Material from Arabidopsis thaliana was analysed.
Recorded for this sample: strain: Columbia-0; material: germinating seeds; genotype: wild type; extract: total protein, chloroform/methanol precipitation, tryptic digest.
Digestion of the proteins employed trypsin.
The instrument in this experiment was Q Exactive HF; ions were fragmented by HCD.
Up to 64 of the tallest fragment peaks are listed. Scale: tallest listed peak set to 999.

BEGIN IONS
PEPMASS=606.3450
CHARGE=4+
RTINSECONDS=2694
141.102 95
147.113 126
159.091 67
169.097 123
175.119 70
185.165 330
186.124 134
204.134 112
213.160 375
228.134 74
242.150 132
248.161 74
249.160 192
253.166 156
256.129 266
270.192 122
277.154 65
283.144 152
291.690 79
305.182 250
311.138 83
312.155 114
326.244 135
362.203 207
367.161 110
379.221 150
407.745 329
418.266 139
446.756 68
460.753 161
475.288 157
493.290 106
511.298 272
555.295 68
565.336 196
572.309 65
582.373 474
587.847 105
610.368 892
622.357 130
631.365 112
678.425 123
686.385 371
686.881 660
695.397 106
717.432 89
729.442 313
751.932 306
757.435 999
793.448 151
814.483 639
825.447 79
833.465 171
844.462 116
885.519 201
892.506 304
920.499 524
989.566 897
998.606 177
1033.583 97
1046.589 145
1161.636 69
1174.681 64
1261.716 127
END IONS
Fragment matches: 757.435 = b7, 989.566 = y9, 610.368 = b6, 686.881 = y12-NH3 2+, 920.499 = b8, 582.373 = a6, 686.385 = y12-H2O 2+, 729.442 = a7, 751.932 = y13 2+, 892.506 = y8, 511.298 = b5, 305.182 = y3, 565.336 = y5, 249.160 = internal YL-CO, 833.465 = y14 2+, 460.753 = b8 2+, 253.166 = b2-NH3, 283.144 = internal FY-CO, 793.448 = y7, 379.221 = b7 2+, 418.266 = y4, 242.150 = internal LQ, 622.357 = y11-H2O 2+, 1261.716 = y11, 147.113 = y1, 678.425 = y6, 270.192 = b2, 312.155 = internal PVD, 631.365 = y11 2+, 493.290 = b5-H2O, 695.397 = y12 2+, 587.847 = y10 2+, 1033.583 = b9, 311.138 = internal FY, 248.161 = y2, 175.119 = b3-H2O 2+, 1161.636 = b10, 446.756 = y8 2+, 572.309 = internal PVDIF, 277.154 = internal YL, 1174.681 = y10
Possible identities:
1. LRPGSVFYLQSK[Carbamidomethyl]PVDIFLGTK (confidence 0.75)
Neutral mass: 2421.351 Da